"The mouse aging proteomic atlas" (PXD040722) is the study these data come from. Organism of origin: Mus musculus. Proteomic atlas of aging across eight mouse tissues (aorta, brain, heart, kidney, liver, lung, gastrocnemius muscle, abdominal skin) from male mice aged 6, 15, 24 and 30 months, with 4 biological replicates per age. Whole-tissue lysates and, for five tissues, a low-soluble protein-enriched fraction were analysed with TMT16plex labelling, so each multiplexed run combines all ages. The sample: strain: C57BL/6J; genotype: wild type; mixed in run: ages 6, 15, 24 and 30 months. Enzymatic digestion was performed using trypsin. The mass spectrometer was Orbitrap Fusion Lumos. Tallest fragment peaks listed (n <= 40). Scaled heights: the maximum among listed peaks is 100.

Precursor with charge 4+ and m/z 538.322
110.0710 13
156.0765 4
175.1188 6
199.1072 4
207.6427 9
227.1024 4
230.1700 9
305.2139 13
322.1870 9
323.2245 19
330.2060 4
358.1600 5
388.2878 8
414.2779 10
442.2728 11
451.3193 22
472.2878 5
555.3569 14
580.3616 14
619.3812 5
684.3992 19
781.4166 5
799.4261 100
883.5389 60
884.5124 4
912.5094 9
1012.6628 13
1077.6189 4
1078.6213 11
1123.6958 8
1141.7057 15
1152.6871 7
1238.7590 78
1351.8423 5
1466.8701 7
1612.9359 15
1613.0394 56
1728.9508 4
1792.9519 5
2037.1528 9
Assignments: 110.07 imm. H; 199.11 PE-CO internal; 227.10 PE internal; 305.21 tag ion; 358.16 IED internal; 414.28 a1; 442.27 b1; 451.32 y1; 555.36 b2; 580.36 y2; 684.40 b3; 781.42 b4-H2O; 799.43 b4; 884.51 a5; 912.51 b5; 1012.66 y3; 1123.70 y4-H2O; 1141.71 y4; 1238.76 y5; 1351.84 y6; 1466.87 y7
Plausible peptides:
  (+304.21)-HIEDLPEK(+304.21)EK(+304.21): almost certain
Formula: C78[13C]21H163N17[15N]6O28
Share of listed intensity explained: 60%
Bonds covered: 9 of 9
Measured neutral mass: 2149.259 Da
Order not shown by the fragments: none